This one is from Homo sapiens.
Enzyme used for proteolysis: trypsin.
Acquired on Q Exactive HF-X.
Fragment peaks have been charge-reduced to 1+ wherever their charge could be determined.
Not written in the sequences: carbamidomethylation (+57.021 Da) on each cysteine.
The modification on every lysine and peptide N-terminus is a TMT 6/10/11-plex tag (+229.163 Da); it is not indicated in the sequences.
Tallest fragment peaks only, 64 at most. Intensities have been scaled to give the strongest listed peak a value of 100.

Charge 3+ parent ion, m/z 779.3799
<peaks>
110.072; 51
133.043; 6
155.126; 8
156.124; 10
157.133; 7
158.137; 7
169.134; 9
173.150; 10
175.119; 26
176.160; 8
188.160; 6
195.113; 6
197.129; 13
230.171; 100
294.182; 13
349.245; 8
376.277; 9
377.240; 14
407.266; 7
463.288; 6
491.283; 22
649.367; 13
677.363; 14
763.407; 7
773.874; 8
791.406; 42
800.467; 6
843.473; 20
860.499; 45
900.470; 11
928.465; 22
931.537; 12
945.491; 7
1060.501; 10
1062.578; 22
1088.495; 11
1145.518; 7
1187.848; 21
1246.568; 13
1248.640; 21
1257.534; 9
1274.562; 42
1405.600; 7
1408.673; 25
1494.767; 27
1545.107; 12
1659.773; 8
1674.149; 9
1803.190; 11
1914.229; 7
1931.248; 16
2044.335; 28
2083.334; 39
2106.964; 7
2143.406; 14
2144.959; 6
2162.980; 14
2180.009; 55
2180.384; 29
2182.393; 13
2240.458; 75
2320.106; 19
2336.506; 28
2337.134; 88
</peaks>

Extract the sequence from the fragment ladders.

Precursor m/z 779.3799 at 3+ works out to 2335.118 Da neutral mass.

y ladder, starting at 19.018 for water plus a proton, read from the C-terminus:
y1 175.119: +156.101 = R
y 860.499: +685.380 = an open gap
y 931.537: +71.038 = A
y 1062.578: +131.041 = M
y 1248.640: +186.062 = possibly W, or A + D, or E + G
y 1408.673: +160.033 = C(+57.02)
y 1659.773: +251.100 = possibly H + N
Spacing between the final y ion and MH+: 676.35 = an open gap

In the b series, reading runs from the N-terminus and begins at a proton (1.007):
b1 377.240: +376.233 = F with the terminal +229.16
b2 491.283: +114.043 = N
b3 677.363: +186.080 = W
b4 791.406: +114.043 = N
b5 928.465: +137.059 = H
b6 1088.495: +160.030 = C(+57.02)
b7 1145.518: +57.023 = G
b8 1274.562: +129.044 = E
b9 1405.600: +131.038 = M

From these steps alone: FNWNHCGEMA[gap 685.380]R.

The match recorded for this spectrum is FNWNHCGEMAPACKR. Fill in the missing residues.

685.380 Da is PAC[+57.0215]K[+229.1629], whose residues add up to 685.378.
Calculated mass 2335.118 Da; observed 2335.118 Da.

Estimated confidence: high
Fragment annotation:
175.119 → y1
860.499 → y5
931.537 → y6
1062.578 → y7
1248.640 → y9
1408.673 → y10
1659.773 → y12
377.240 → b1
491.283 → b2
677.363 → b3
791.406 → b4
928.465 → b5
1088.495 → b6
1145.518 → b7
1274.562 → b8
1405.600 → b9
843.473 → y5-NH3
1257.534 → b8-NH3
349.245 → a1
463.288 → a2
649.367 → a3
763.407 → a4
900.470 → a5
1060.501 → a6
1246.568 → a8
110.072 → Imm-H
133.043 → Imm-C(cam)
230.171 → cleaved tag